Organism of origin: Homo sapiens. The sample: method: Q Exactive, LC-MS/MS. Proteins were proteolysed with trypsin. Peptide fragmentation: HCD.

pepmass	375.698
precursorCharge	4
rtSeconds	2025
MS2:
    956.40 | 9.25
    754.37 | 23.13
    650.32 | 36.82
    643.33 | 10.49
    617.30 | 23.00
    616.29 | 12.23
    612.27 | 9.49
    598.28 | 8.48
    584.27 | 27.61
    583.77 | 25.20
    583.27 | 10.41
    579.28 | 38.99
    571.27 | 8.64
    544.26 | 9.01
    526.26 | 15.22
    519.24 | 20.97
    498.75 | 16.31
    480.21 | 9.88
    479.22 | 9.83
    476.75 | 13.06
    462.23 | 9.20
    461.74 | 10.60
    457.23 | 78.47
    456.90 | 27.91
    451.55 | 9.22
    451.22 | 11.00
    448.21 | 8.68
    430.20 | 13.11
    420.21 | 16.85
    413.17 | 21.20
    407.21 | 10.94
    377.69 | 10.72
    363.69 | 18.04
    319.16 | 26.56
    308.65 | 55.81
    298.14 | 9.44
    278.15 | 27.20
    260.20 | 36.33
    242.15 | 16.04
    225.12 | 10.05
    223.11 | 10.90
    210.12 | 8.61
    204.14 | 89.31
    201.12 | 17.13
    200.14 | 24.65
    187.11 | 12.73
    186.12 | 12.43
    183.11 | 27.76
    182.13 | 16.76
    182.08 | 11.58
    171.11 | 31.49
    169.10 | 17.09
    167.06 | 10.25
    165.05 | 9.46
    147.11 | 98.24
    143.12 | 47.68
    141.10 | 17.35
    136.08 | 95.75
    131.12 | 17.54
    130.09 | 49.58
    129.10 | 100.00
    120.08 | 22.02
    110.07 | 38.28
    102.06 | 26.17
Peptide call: IQVYSRHPAEN[+0.9840]GK
How sure: 99%
Modified residues: deamidation on N11; Calculated mass: 1498.7528 Da; Share of listed intensity explained: 49%; Bond coverage: 8 of 12; Organism: Homo sapiens
Peaks accounted for: 129.10 -> y1-H2O | 147.11 -> y1 | 136.08 -> imm(Y) | 204.14 -> y2 | 308.65 -> y6 2+ | 130.09 -> y1-NH3 | 110.07 -> imm(H) | 319.16 -> y3 | 102.06 -> imm(E) | 413.17 -> int. PAEN[+0.9840] | 519.24 -> y5 | 420.21 -> y11 3+ | 498.75 -> y9 2+ | 242.15 -> b2 | 430.20 -> y4-H2O | 187.11 -> y2-NH3 | 186.12 -> y2-H2O | 616.29 -> y6 | 407.21 -> int. YSR | 225.12 -> b2-NH3 | 298.14 -> int. PAE | 448.21 -> y4 | 571.27 -> y10-H2O 2+ | 598.28 -> y6-H2O